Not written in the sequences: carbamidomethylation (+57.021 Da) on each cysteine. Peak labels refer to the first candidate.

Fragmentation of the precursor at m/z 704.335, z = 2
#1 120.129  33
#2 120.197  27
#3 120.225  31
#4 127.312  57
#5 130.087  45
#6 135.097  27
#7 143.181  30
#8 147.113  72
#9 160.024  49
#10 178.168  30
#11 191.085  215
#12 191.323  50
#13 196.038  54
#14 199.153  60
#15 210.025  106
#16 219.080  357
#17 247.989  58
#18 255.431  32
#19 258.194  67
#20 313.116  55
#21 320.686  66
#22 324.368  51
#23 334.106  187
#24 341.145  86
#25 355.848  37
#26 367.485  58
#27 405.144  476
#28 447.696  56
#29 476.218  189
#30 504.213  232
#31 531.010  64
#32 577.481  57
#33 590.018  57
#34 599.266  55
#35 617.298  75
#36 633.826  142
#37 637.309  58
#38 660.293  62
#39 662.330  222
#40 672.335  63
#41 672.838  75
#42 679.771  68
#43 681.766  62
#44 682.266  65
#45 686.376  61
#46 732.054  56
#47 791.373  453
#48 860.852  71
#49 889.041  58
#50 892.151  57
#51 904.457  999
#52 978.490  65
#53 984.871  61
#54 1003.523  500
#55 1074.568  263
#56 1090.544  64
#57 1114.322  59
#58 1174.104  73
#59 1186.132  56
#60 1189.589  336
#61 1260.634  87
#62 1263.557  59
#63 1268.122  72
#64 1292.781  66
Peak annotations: y1 +K at 147.113; y6 at 662.330; y7 +E at 791.373; y8 +I at 904.457; y9 +V at 1003.523; y10 +A at 1074.568; y11 +D at 1189.589; y12 +A at 1260.634; b2 +M(+15.99)A at 219.080; b3 +D at 334.106; b4 +A at 405.144; b5 +V at 504.213; b6 +I at 617.298; y1-NH3 at 130.087; b4-CH4SO at 341.145; a2 at 191.085; a5 at 476.218; p-CH4SO++ at 672.335; p-CH4SO++ iso1 at 672.838
Candidate: M(+15.99)ADAVIEAQNAMK [almost certain, 99%]
Chemical formula: C57H98N16O21S2; Intensity explained: 65%; Protein match: Small ribosomal subunit protein uS2 (rpsB, Q3ZZC1); Protein positions: 217-229; Observed mass: 1406.655 Da; Residues whose order the peaks leave open: A8-M12

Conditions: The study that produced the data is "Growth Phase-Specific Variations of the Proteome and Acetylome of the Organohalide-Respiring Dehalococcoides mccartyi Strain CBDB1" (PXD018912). Species of origin: Dehalococcoides mccartyi CBDB1. Experimental condition: strain: CBDB1; material: cells; medium: carbonate-buffered synthetic medium with acetate, hydrogen and 1,2,3-trichlorobenzene. Digestion enzyme: trypsin.